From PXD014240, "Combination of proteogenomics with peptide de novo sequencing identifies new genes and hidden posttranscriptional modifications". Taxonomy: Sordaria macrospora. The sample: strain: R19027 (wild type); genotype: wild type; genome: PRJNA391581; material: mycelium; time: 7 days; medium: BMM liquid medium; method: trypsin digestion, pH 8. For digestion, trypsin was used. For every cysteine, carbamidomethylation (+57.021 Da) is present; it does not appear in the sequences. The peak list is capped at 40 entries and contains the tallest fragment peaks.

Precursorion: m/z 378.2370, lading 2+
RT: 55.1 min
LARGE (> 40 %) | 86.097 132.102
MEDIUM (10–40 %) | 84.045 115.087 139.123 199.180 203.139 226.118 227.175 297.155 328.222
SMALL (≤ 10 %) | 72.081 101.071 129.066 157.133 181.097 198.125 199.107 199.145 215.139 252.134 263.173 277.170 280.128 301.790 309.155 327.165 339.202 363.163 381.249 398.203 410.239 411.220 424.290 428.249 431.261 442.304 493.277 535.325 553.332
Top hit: ILTPQAL [very likely, 85%]
Molecular formula: C35H62N8O10
Calculated mass: 754.4589 Da
Matched intensity: 80%
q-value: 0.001
Protein match: Malate synthase (SMACR_05223, A0A8S8ZTF3)
Position in protein: 24-30
Protein's organism: Sordaria macrospora
Precursor neutral mass: 754.459 Da
Ion assignments:
ion	m/z
imm Q-NH3	84.045
imm L/I	86.097
imm Q	101.071
y1	132.102
int TP-H2O	181.097
int PQ-CO	198.125
int TP	199.107
a2	199.180
y2	203.139
int LT	215.139
int PQ	226.118
b2	227.175
int PQA	297.155
int TPQ-H2O	309.155
int TPQ	327.165
b3	328.222
int TPQA	398.203
y4-H2O	410.239
y4-NH3	411.220
y4	428.249
b5-H2O	535.325
b5	553.332